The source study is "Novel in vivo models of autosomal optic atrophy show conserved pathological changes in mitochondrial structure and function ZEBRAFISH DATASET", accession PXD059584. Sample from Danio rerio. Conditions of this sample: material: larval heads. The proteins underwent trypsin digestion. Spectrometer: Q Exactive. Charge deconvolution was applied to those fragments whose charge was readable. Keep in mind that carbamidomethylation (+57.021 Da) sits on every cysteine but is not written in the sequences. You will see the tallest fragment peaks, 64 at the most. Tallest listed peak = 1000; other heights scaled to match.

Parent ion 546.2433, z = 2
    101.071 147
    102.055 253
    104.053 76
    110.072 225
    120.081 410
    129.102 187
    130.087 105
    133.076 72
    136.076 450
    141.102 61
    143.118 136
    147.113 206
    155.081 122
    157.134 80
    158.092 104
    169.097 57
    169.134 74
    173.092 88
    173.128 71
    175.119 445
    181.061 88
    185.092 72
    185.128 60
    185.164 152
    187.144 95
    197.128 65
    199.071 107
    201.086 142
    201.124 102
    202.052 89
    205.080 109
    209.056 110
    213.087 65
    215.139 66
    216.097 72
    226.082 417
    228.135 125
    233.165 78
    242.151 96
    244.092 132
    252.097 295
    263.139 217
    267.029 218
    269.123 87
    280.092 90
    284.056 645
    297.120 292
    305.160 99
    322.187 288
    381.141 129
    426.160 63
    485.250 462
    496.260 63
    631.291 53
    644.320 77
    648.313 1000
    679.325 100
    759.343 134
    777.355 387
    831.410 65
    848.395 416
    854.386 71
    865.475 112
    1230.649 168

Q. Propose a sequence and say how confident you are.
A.
#1 ENAEYYFR (0.99)

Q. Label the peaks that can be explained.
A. 102.055 -> a1, 120.081 -> immonium F, 136.076 -> immonium Y, 158.092 -> y1-NH3, 173.092 -> int. AE-CO, 175.119 -> y1, 201.086 -> int. AE, 216.097 -> a2, 226.082 -> b2-H2O, 244.092 -> b2, 297.120 -> b3-H2O, 305.160 -> y2-NH3, 322.187 -> y2, 426.160 -> b4-H2O, 485.250 -> y3, 631.291 -> y4-NH3, 648.313 -> y4, 759.343 -> y5-H2O, 777.355 -> y5, 848.395 -> y6

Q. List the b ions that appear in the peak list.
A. b2.

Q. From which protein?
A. Titin isoform X1 (ttn.2, A0AC58GHF7), residues 25137 to 25144.